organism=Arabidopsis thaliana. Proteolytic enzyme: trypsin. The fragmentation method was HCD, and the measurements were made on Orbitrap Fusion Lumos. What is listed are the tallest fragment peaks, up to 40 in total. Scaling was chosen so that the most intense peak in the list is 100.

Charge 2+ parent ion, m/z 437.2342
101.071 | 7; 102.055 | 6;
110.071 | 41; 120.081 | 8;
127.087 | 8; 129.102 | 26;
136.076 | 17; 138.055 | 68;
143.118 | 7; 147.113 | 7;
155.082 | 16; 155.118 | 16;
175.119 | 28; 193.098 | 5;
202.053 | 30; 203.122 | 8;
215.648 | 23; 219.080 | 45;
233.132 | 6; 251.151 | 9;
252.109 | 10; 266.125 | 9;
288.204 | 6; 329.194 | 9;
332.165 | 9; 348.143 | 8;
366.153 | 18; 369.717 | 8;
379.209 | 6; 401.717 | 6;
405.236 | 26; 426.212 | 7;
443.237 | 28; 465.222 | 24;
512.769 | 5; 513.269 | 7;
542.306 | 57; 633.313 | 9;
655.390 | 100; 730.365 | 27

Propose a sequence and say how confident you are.
#1 AM(ox)IVNGPR: 99%

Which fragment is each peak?
175.12 y1 | 329.19 y3 | 443.24 y4 | 542.31 y5 | 655.39 y6 | 401.72 y7 2+ | 219.08 b2 | 332.17 b3 | 426.21 y4-NH3 | 369.72 y7-CH4SO 2+ | 155.08 b2-CH4SO | 405.24 prec-CH4SO 2+